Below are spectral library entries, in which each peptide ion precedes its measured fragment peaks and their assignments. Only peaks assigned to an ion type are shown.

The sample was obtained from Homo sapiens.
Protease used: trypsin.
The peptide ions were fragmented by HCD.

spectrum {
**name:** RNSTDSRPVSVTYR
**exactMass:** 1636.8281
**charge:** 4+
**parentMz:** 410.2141
mass         INTENSITY    assignment
112.087      4            imm R-NH3
136.075      6            imm Y
158.092      6            y1-NH3
175.119      28           y1
201.122      3            int VT
220.118      7            y3++
237.123      10           int TY-CO
244.141      6            int SR
254.123      4            b2-NH3
265.117      4            int TY
271.150      20           b2
321.156      8            y2-NH3
330.186      5            a3
338.181      34           y2
340.172      8            b3-H2O
358.182      14           b3
359.165      3            int DSR
439.229      100          y3
441.221      9            b4-H2O
449.212      4            b8-NH3++
459.229      4            b4
507.260      18           b9++
523.784      5            y9-H2O++
532.797      38           y9++
538.299      15           y4
541.770      48           b10-H2O++
550.775      57           b10++
557.232      5            b5-NH3
574.256      28           b5
581.300      10           y10-H2O++
590.308      36           y10++
600.310      7            b11++
607.315      4            y5-H2O
625.328      12           y5
821.448      9            y7
}
Match confidence: near certain

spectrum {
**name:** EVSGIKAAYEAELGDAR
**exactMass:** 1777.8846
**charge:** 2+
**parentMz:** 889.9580
mass         INTENSITY    assignment
102.055      9            a1
136.076      15           imm Y
143.118      9            int GI-CO
145.061      6            int SG
171.113      6            int GI
175.119      22           y1
201.123      28           a2
211.107      7            b2-H2O
229.116      11           b2
246.156      100          y2
258.145      6            int SGI
298.139      9            b3-H2O
355.161      26           b4-H2O
373.172      21           b4
418.206      6            y4
458.261      16           a5
486.259      8            b5
531.289      15           y5
647.325      12           y12++
660.334      7            y6
667.381      10           b7-H2O
685.389      11           b7
731.370      23           y7
756.429      6            b8
775.897      6            y15++
860.411      21           y8
880.948      8            parent-H2O++
881.449      11           parent-H2O++ iso1
1023.475     34           y9
1094.512     51           y10
1165.549     79           y11
1293.644     42           y12
1550.778     6            y15
}
Match confidence: near certain